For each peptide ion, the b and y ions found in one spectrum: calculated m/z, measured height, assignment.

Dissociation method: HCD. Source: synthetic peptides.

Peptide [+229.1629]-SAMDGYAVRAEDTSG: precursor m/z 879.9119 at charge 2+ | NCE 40
'163.07' '16' y2
'317.20' '61' b1
'388.24' '60' b2
'519.28' '30' b3
'590.80' '7' b9 2+
'634.31' '100' b4
'690.84' '7' b11 2+
'691.33' '87' b5
'735.33' '8' y7
'748.36' '44' b12 2+
'834.40' '5' y8
'854.39' '74' b6
'905.43' '11' y9
'925.43' '64' b7
'1024.50' '15' b8
'1068.50' '9' y10
'1125.52' '98' y11
'1240.54' '10' y12
'1371.58' '6' y13
'1442.62' '9' y14

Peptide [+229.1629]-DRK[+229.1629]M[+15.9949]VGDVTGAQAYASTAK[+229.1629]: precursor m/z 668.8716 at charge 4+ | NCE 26
'274.68' '3' y3 2+
'318.20' '2' y4 2+
'345.20' '6' b1
'376.28' '37' y1
'426.24' '5' b7 3+
'435.25' '1' y6 2+
'447.31' '46' y2
'492.95' '1' b9 3+
'511.95' '1' b10 3+
'535.63' '9' b11 3+
'548.36' '31' y3
'578.32' '75' b12 3+
'581.34' '3' b6 2+
'602.00' '100' b13 3+
'635.39' '65' y4
'638.86' '7' b7 2+
'649.35' '3' y11 2+
'656.35' '50' b14 3+
'680.03' '28' b15 3+
'706.43' '37' y5
'709.04' '7' b16 3+
'738.92' '2' b9 2+
'767.43' '3' b10 2+
'802.95' '18' b11 2+
'866.97' '22' b12 2+
'869.49' '11' y6
'902.49' '45' b13 2+
'940.53' '3' y7
'984.02' '6' b14 2+
'1019.54' '4' b15 2+

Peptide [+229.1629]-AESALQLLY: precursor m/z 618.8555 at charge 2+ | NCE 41
'182.08' '5' y1
'295.17' '5' y2
'301.21' '3' b1
'430.25' '7' b2
'517.28' '17' b3
'588.32' '100' b4
'701.40' '63' b5
'829.46' '67' b6
'942.55' '4' b7

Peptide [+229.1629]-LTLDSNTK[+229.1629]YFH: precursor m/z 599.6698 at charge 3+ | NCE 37
'156.08' '100' y1
'303.15' '23' y2
'343.25' '9' b1
'444.30' '6' b2
'466.21' '3' y3
'557.39' '6' b3
'563.30' '2' y7 2+
'666.40' '29' b8 2+
'672.41' '21' b4
'747.93' '15' b9 2+
'759.45' '5' b5
'821.47' '9' b10 2+
'823.47' '2' y4
'873.49' '5' b6
'924.51' '2' y5

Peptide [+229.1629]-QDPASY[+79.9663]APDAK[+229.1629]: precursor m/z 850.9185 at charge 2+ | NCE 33
'358.23' '12' b1
'376.28' '10' y1
'447.31' '45' y2
'473.26' '100' b2
'562.34' '1' y3
'614.79' '1' y9 2+
'641.35' '6' b4
'659.39' '17' y4
'728.38' '3' b5
'730.43' '6' y5
'971.41' '3' b6
'973.46' '2' y6
'1042.44' '6' b7
'1060.49' '4' y7
'1228.58' '36' y9
'1254.52' '12' b9
'1325.56' '2' b10
'1343.61' '3' y10

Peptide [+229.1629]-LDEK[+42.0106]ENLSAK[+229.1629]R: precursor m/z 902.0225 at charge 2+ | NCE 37
'175.12' '66' y1
'343.25' '41' b1
'458.28' '100' b2
'459.29' '15' y6 2+
'532.38' '8' y2
'587.32' '38' b3
'603.41' '10' y3
'608.86' '8' y8 2+
'673.39' '31' y9 2+
'690.45' '19' y4
'757.43' '21' b4
'803.53' '7' y5
'814.97' '18' b10 2+
'886.47' '23' b5
'917.57' '31' y6
'1000.51' '24' b6
'1046.62' '16' y7
'1113.60' '18' b7
'1200.63' '14' b8
'1216.72' '21' y8
'1345.76' '39' y9
'1460.79' '26' y10
'1628.93' '12' b10

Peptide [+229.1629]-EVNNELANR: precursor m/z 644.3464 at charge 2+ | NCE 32
'175.12' '43' y1
'289.16' '7' y2
'359.21' '46' b1
'360.20' '8' y3
'458.28' '21' b2
'473.28' '43' y4
'572.32' '20' b3
'602.33' '7' y5
'686.37' '27' b4
'716.37' '10' y6
'815.41' '100' b5
'830.41' '33' y7
'928.49' '49' b6
'929.48' '64' y8
'999.53' '42' b7
'1113.57' '40' b8

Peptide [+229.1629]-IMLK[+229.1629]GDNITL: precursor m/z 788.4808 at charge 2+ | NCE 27
'233.15' '3' y2
'343.25' '17' b1
'474.29' '7' b2
'501.33' '2' b5 2+
'558.85' '100' b6 2+
'587.38' '5' b3
'615.87' '23' b7 2+
'672.41' '90' b8 2+
'722.93' '76' b9 2+
'944.64' '2' b4
'1102.67' '3' y8
'1116.69' '2' b6
'1230.73' '1' b7
'1233.71' '8' y9

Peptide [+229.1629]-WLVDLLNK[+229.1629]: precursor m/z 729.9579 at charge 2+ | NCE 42
'376.28' '42' y1
'416.25' '100' b1
'490.32' '43' y2
'529.33' '56' b2
'603.40' '24' y3
'628.40' '20' b3
'716.49' '32' y4
'743.43' '73' b4
'831.51' '18' y5
'856.51' '19' b5
'930.58' '14' y6
'969.60' '8' b6
'1043.67' '10' y7
'1083.64' '3' b7